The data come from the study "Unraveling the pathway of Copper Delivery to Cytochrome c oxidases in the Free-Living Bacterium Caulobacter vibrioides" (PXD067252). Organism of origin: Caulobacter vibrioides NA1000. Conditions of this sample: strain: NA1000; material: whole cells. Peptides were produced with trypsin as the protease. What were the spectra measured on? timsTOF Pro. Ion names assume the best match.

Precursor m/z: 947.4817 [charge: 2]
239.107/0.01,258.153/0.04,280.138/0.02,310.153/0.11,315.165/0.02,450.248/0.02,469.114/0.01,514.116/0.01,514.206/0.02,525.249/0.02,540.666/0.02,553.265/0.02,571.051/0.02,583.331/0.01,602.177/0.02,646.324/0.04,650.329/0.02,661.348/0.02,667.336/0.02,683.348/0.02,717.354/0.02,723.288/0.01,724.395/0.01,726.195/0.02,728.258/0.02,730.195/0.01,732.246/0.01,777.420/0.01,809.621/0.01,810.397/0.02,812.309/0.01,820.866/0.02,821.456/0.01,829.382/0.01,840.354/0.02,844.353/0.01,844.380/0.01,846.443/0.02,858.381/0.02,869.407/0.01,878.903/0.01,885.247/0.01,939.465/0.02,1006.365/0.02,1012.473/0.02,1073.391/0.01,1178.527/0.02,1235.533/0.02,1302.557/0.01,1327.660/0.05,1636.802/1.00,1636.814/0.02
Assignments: {"b2": 258.15, "int THA": 310.15, "y6": 646.32, "y7": 717.35, "y17-NH3++": 810.40, "y14": 1327.66, "y17": 1636.80}
Leading candidate: TRTHAPASGNLAAPSSAER
Match probability: 60%
Neutral mass: 1892.949 Da